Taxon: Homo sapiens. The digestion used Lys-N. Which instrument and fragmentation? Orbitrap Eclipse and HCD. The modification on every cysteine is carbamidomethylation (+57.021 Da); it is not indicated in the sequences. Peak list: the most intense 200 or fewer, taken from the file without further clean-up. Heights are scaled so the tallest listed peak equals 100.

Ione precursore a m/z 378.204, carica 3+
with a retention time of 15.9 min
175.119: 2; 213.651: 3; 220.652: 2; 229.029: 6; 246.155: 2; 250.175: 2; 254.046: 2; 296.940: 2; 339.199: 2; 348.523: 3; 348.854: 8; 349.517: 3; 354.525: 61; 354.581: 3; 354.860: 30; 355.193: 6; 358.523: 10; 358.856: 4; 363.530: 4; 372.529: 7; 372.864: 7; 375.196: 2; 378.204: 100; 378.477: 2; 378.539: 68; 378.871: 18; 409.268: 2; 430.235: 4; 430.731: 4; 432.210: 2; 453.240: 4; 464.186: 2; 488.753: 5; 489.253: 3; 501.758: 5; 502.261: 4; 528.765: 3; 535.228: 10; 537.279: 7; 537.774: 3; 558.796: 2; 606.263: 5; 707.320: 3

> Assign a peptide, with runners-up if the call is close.
#1 RLRTACERA (very strong)

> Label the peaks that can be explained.
246.155 → y2 +RA
375.196 → y3 +E
535.228 → y4 +C
606.263 → y5 +A
707.320 → y6 +T
432.210 → y7++ +R
488.753 → y8++ +L
213.651 → b3++ +RLR
409.268 → b3-NH3
372.529 → precursor-NH3+++
378.204 → precursor+++
372.864 → precursor-NH3+++ iso1
378.539 → precursor+++ iso1
378.871 → precursor+++ iso2
489.253 → y8++ iso1

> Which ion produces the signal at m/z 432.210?
That's y7++ at m/z 432.210, in other words the last 7 residues (RTACERA), charge 2+.

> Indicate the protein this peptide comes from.
Heat shock-related 70 kDa protein 2 (HSPA2, P54652), residues 265 to 273; number of other genes with the same peptide: 5.

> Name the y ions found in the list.
y2, y3, y4, y5, y6, y7 and y8.

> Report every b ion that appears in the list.
b3.